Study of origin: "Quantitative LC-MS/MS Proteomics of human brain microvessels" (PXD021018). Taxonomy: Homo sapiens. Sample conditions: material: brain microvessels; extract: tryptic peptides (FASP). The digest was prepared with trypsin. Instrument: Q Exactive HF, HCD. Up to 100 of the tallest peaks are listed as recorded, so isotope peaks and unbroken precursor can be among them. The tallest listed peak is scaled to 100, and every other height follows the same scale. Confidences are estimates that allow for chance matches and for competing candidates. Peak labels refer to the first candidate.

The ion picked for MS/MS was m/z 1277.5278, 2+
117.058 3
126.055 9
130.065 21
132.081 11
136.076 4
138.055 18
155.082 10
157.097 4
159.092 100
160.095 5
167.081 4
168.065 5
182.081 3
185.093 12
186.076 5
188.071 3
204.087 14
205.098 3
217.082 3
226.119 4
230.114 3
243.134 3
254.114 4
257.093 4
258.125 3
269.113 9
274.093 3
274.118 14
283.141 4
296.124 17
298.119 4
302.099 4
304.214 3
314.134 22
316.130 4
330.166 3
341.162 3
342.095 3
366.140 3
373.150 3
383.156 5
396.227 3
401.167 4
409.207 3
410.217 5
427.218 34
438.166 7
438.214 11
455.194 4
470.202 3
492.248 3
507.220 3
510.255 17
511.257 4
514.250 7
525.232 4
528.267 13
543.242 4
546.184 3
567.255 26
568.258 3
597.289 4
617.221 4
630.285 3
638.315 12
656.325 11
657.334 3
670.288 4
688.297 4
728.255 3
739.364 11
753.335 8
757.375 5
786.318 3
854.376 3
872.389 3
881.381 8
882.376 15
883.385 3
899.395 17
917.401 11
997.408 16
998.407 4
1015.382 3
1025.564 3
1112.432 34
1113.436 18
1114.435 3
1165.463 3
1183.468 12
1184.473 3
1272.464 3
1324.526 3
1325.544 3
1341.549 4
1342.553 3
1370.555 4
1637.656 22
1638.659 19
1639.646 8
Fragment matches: 182.081 [y1], 269.113 [y2], 455.194 [y3], 1637.656 [y13], 230.114 [b3], 543.242 [b6], 656.325 [b7], 757.375 [b8], 917.401 [b9], 525.232 [b6-H2O], 638.315 [b7-H2O], 739.364 [b8-H2O], 899.395 [b9-H2O], 296.124 [int. PSE-H2O], 302.099 [int. DDA], 314.134 [int. PSE], 330.166 [int. SEL], 341.162 [int. PGW], 373.150 [int. GWE], 401.167 [int. SPSE], 427.218 [int. PSEL], 438.214 [int. PPGW], 470.202 [int. PGWE], 528.267 [int. PSELT], 546.184 [int. WEDD], 567.255 [int. PPGWE], 688.297 [int. PSELTC[+57.0215]], 753.335 [int. PPGWEW], 136.076 [immonium Y], 159.092 [immonium W], 160.095 [immonium W 13C], 568.258 [int. PPGWE 13C], 657.334 [b7 13C], 1638.659 [y13 13C]
Candidate sequences:
1. AASPSELTC[+57.0215]PPGWEWEDDAWSY	0.90
Chemical formula: C115H152N26O39S
Calculated mass: 2553.0431 Da
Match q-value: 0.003
Protein's organism: Homo sapiens
Residues whose order the peaks leave open: A1-S3, P4-E6, P10-A19